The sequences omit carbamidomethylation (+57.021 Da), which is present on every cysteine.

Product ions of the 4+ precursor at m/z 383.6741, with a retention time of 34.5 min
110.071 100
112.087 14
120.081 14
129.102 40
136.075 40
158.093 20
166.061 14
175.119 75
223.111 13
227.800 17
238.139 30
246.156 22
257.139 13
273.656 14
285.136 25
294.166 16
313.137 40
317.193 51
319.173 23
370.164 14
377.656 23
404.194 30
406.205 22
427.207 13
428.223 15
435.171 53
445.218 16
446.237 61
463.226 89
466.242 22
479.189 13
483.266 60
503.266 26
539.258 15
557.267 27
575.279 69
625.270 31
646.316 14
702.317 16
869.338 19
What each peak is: 175.119 = y1 +R | 319.173 = y3 +SG | 406.205 = y4 +S | 463.226 = y5 +G | 294.166 = b2 +RH | 625.270 = b5 +ESD | 313.137 = b5^2+ | 377.656 = b6^2+ +E | 869.338 = b7 +D | 435.171 = b7^2+ | 158.093 = y1-17 | 445.218 = y5-18 | 223.111 = y5-18^2+ | 646.316 = y7-17 | 110.071 = imm H | 112.087 = imm R-17
Proposed peptides: {"RHESDEDSLGSSGR": "99%"}
PTMs: none
Molecular formula: C58H94N22O27
Monoisotopic mass: 1530.6659 Da
Precursor mass error: +0.9 ppm
Intensity explained: 46%
Protein's organism: Mus musculus
Neutral mass: 1530.667 Da
Likely interfering peptide: M(ox)KQVAEEAAR, 3+, precursor 383.53. Ions: 246.156 = y2 | 317.193 = y3 | 404.194 = b3 | 446.237 = y4 | 503.266 = b4 | 575.279 = y5

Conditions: Organism: Mus musculus. Proteins were cut into peptides with trypsin. Precursors were fragmented using HCD; instrument: Orbitrap Exploris 480.